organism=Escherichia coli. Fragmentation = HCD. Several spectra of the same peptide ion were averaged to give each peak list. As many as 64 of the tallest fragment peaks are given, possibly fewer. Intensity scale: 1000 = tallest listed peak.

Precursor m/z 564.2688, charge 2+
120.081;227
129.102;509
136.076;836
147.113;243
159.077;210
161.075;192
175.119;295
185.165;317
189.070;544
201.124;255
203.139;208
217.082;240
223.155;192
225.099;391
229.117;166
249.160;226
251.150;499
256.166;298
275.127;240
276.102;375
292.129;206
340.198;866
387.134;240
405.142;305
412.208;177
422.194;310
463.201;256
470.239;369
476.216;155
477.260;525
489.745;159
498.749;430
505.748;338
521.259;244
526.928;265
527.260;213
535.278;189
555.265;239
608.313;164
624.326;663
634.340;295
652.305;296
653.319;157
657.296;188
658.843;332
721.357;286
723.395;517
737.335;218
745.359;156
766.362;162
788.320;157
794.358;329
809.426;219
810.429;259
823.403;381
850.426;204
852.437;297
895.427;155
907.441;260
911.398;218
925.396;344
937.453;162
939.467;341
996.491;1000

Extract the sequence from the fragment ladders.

The 2+ precursor at m/z 564.2688 corresponds to a neutral mass of 1126.523 Da.

We read the y series from the C-terminus, starting from water plus a proton (19.018):
y2 203.139: +184.121 = tentatively A + L/I, order unknown
y3 340.198: +137.059 = H
y4 477.260: +137.062 = H
y5 624.326: +147.066 = F
y6 723.395: +99.069 = V
y7 852.437: +129.042 = E
y8 939.467: +87.030 = S
y9 996.491: +57.024 = G
Last y ion to MH+: 131.04 = M

The b ladder begins at 1.007 (a proton) and is read from the N-terminus:
b2 189.070: +188.063 = tentatively G + M, or S + T, order unknown
b3 276.102: +87.032 = S
b4 405.142: +129.040 = E
b? 925.396: +520.254 = an unassigned stretch
Delta mass, final b ion to full peptide (MH+ minus water): 184.12 = tentatively A + L/I, order unknown

These steps get as far as MGSEVFHH<gap 184.121>, leaving the gaps open.

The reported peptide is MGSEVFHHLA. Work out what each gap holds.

184.121 = LA (calculated 184.121)
Calculated mass 1126.523 Da; observed 1126.523 Da.

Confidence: 0.99
Fragment matches: 996.491 (y9), 340.198 (y3), 624.326 (y5), 189.070 (b2), 477.260 (y4), 723.395 (y6), 251.150 (int(HL)), 498.749 (y9++), 276.102 (b3), 470.239 (y8++), 925.396 (b8), 939.467 (y8), 422.194 (int(FHH)), 405.142 (b4), 852.437 (y7), 463.201 (b8++), 201.124 (int(EV-CO)), 521.259 (int(VFHH)), 275.127 (int(HH)), 387.134 (b4-H2O), 217.082 (int(SE)), 555.265 (prec-H2O++), 120.081 (imm(F)), 203.139 (y2), 223.155 (int(HL-CO)), 161.075 (a2), 535.278 (int(FHHL)), 229.117 (int(EV)), 489.745 (y9-H2O++)